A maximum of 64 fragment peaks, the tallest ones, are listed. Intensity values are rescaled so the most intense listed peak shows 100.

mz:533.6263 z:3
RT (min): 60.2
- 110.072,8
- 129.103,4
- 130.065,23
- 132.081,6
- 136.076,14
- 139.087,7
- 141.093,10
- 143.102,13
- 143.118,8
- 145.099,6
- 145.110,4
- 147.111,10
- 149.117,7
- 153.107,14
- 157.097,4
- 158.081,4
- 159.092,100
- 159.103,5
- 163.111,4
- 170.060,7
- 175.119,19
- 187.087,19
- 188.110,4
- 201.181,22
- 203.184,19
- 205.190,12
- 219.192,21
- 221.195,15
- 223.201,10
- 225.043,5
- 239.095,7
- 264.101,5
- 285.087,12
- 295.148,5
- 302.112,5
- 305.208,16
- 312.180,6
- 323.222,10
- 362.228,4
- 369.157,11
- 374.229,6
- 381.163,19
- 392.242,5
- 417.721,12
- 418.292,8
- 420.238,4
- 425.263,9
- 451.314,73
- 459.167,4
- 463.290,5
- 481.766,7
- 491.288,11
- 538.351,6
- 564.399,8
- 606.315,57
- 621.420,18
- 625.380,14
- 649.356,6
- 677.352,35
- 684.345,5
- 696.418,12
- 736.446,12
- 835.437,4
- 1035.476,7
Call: (itraq8)-WDAWN(deam)GLK(itraq8) (0.99)
Modified residues: an iTRAQ 8-plex tag on the N-terminus, deamidation on N5 and an iTRAQ 8-plex tag on K8
Bonds covered: 7 of 7
Neutral mass: 1597.857 Da
Peak identities:
| m/z | ion |
|---|---|
| 159.092 | Imm-W |
| 451.314 | y1 |
| 606.315 | b2 |
| 677.352 | b3 |
| 621.420 | y3 |
| 736.446 | y4 |
| 491.288 | b1 |
| 564.399 | y2 |
| 1035.476 | b6 |
| 649.356 | a3 |
| 463.290 | a1 |

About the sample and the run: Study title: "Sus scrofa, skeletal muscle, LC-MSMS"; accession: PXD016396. Biological source: Sus scrofa domesticus. The sample: run type: fraction series; strain: Duroc x Landrace x Large White crossbred; material: longissimus dorsi skeletal muscle; multiplexed diets: control (1.31% lysine), lysine deficiency (0.83% lysine), lysine rescue, pooled reference; fraction: 14. Digestion enzyme: trypsin. The instrument was Orbitrap Fusion, and the fragmentation method was HCD.